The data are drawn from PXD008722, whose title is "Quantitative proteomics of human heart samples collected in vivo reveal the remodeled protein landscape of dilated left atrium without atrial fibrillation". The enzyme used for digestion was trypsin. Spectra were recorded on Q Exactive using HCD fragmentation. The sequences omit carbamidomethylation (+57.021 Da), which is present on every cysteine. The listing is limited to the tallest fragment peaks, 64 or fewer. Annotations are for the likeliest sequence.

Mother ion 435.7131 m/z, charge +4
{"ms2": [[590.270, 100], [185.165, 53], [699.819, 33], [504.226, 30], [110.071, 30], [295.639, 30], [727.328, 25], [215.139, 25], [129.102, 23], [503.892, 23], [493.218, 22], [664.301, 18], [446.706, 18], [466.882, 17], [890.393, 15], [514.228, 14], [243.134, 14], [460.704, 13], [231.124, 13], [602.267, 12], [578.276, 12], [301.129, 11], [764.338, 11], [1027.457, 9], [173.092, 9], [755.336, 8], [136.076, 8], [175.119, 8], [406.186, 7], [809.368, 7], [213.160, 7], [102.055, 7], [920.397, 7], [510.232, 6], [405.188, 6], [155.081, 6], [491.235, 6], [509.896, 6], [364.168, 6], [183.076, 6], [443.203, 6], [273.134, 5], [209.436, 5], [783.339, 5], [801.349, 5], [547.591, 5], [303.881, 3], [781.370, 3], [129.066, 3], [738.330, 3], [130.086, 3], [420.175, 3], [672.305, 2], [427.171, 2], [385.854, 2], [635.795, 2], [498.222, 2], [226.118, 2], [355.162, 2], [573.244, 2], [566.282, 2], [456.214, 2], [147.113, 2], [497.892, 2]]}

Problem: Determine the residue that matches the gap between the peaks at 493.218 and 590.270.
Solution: Measured gap 97.052 versus residue mass 97.053: a match to proline (P).

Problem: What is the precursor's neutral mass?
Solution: Applying (m/z − 1.00728) × 4 yields 1738.823 Da.

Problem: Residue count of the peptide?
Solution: The peptide has 15 residues.

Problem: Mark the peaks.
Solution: imm(E) 102.055; imm(H) 110.071; int. AG 129.066; imm(Y) 136.076; y1+ 175.119; a2+ 185.165; b2+ 213.160; int. LE-CO 215.139; int. LE 243.134; int. HY-CO 273.134; y5++ 295.639; int. HY 301.129; y6-H2O++ 355.162; y6++ 364.168; y9+++ 385.854; y3+ 406.186; y11+++ 443.203; y12+++ 466.882; y4+ 493.218; y13+++ 509.896; y13+++ 13C 510.232; y8++ 514.228; y14+++ 547.591; int. KHYH 566.282; y5-NH3+ 573.244; y9++ 578.276; y5+ 590.270; y10++ 635.795; y11++ 664.301; y12++ 699.819; y6+ 727.328; y13-H2O++ 755.336; y13++ 764.338; y7+ 890.393; y8+ 1027.457

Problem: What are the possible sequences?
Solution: VLEAGDKHYHPSCAR
Estimated probability: 0.99

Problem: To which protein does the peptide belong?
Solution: Actin-binding LIM protein 1 (ABLIM1, O14639), residues 296 to 310.